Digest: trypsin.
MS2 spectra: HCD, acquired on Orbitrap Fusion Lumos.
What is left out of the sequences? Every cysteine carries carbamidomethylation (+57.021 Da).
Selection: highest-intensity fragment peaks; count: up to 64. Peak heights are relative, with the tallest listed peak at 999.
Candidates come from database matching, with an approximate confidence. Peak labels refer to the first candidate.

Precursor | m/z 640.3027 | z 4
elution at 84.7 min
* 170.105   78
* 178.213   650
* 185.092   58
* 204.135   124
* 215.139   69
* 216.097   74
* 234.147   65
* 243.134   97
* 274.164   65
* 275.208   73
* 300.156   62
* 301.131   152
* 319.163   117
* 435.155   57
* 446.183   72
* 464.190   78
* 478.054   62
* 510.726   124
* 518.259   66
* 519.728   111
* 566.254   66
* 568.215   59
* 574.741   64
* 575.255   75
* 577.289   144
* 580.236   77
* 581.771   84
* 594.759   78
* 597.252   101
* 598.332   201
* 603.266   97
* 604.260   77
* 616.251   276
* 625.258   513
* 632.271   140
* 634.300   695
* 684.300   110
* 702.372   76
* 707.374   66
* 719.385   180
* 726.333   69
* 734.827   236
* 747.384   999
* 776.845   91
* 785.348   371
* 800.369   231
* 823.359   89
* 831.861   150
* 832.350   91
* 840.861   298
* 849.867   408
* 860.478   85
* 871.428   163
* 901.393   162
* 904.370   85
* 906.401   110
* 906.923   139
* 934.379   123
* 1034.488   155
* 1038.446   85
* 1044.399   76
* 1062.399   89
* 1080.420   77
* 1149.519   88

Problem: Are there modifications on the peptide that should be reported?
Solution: Yes, this peptide has dioxidation on W11.

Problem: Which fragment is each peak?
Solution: 215.139 = internal IE-28, 243.134 = internal IE, 275.208 = y(2), 301.131 = b(2), 435.155 = internal TW(+31.99)D, 446.183 = b(3)-18, 464.190 = b(3), 566.254 = y(10)-18(2+), 575.255 = y(10)(2+), 598.332 = y(5), 634.300 = b(5), 684.300 = y(11)(2+), 719.385 = a(6), 734.827 = y(12)(2+), 747.384 = b(6), 785.348 = y(13)(2+), 840.861 = y(14)-18(2+), 849.867 = y(14)(2+), 860.478 = b(7), 871.428 = y(8), 906.401 = y(15)(2+), 1034.488 = y(9), 1149.519 = y(10)

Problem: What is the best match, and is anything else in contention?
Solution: HYYIGIIETTW(+31.99)DYASDHGEKK
Confidence: fairly confident, 90%

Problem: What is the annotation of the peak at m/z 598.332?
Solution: The peak at m/z 598.332 is the ion y(5), which here means the last 5 residues (HGEKK), charge 1+.

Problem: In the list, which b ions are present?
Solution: b2, b3, b5, b6 and b7.

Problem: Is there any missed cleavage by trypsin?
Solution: 1, C-terminal to K20.